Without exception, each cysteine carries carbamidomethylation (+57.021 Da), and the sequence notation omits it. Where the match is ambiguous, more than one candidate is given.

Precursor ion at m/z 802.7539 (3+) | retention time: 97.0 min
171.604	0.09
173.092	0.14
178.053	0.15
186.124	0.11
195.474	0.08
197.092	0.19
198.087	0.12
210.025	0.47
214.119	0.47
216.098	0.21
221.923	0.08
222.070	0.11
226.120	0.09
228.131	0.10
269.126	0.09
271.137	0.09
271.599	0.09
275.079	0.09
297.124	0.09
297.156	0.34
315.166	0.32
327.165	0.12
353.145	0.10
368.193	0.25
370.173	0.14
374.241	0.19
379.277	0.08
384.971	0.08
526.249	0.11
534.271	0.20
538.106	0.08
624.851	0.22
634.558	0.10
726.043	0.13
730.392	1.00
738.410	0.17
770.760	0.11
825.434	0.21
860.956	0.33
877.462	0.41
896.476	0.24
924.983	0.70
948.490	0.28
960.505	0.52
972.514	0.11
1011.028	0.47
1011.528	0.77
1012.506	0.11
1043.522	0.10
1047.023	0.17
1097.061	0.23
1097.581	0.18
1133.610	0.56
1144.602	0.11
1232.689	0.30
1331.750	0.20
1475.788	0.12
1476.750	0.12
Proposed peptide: VNTATAGAASSGSVVGKAFPVCNLK
ID confidence: firm
PTMs: only the fixed ones
Precursor mass error: +1.1 ppm
Cleavages seen: 17 of 24
Protein: Putative dihydrolipoamide acetyltransferase (C3747_222g97, A0A2V2VRW9)
Residues: 217-241
Protein's organism: Trypanosoma cruzi
Precursor neutral mass: 2405.240 Da
Order taken from the database: V1-N2, G12-S13, G16-K17, P20-V21, N23-K25
Interpreted peaks: TA internal (173.092), a2 (186.124), b2-NH3 (197.092), NT-H2O internal (198.087), b2 (214.119), NT internal (216.098), CN internal (275.079), b3-H2O (297.156), b3 (315.166), b4-H2O (368.193), y3 (374.241), y4 (534.271), y6 (730.392), y14²⁺ (738.410), y16²⁺ (825.434), y17²⁺ (860.956), y7 (877.462), y18²⁺ (896.476), y19²⁺ (924.983), y8 (948.490), y20²⁺ (960.505), y21²⁺ (1011.028), y21²⁺ 13C (1011.528), y23²⁺ (1097.061), y10 (1133.610), y11 (1232.689), y12 (1331.750), y14 (1475.788)

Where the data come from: The study covers Leishmania tarentolae and Trypanosoma cruzi cruzi. Proteins were subjected to digestion with trypsin. Instrument for these spectra: Q Exactive.